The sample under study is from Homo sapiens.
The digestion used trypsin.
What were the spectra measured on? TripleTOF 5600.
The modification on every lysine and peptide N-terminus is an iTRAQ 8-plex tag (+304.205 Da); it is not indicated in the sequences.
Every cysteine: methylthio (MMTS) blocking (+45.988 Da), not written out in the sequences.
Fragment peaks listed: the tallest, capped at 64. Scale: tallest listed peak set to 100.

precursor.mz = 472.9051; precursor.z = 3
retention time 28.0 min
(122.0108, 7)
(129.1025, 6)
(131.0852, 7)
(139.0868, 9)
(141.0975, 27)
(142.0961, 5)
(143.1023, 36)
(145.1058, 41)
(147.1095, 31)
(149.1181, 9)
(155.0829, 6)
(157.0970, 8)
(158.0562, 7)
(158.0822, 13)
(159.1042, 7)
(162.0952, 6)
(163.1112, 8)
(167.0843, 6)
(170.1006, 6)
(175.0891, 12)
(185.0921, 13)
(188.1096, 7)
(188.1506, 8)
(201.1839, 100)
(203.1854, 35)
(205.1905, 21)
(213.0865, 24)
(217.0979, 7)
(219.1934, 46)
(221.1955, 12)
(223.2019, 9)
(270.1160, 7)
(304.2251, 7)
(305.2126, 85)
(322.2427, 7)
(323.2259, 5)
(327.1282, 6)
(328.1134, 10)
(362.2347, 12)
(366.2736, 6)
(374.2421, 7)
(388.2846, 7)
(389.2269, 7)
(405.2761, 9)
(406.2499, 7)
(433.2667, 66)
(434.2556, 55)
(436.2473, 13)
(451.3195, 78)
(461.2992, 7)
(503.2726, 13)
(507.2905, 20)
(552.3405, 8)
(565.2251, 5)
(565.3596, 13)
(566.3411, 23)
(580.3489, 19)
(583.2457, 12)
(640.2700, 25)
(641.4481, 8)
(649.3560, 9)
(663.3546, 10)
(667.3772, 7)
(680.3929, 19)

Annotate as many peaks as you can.
451.3195: y1 | 565.3596: y2 | 680.3929: y3 | 389.2269: y4++ | 434.2556: b1 | 583.2457: b2 | 640.2700: b3 | 663.3546: y3-NH3 | 305.2126: tag ion

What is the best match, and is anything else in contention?
ECGPDNK (99%)

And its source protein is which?
Integrin alpha-3 (ITGA3, P26006), residues 614 to 620.

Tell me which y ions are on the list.
y1, y2, y3 and y4.

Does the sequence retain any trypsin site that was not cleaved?
Missed sites: 0.